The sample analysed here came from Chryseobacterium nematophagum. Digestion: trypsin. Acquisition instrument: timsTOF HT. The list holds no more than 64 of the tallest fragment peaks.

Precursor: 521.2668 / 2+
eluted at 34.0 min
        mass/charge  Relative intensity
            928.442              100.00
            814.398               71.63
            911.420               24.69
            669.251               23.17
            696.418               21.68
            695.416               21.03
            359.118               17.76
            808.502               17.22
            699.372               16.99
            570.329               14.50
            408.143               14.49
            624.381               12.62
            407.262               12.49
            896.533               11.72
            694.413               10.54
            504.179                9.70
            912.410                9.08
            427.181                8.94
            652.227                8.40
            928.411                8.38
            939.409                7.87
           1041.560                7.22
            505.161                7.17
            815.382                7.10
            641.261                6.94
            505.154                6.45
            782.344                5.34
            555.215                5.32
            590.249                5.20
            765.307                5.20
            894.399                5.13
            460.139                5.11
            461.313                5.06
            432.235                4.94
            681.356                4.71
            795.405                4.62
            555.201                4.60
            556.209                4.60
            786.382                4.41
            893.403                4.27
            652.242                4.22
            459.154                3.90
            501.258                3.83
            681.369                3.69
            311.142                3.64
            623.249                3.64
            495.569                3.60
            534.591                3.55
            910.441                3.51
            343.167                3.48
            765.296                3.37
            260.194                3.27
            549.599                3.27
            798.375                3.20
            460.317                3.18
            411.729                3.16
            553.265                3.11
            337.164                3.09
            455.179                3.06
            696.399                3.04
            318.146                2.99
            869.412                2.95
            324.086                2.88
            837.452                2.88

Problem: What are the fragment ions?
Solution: 260.194 = y2+ +IK | 407.262 = y3+ +F | 570.329 = y4+ +Y | 699.372 = y5+ +E | 814.398 = y6+ +D | 928.442 = y7+ +N | 343.167 = b3+ +IND | 782.344 = b6+ +EYF | 681.356 = y5-H2O+ | 910.441 = y7-H2O+ | 911.420 = y7-NH3+ | 455.179 = b4-NH3+ | 765.307 = b6-NH3+ | 311.142 = internal YF | 359.118 = internal NDE | 408.143 = internal DEY | 553.265 = internal EYFI

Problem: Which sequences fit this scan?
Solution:
1. INDEYFIK (99%)

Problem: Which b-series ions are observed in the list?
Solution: b3 and b6.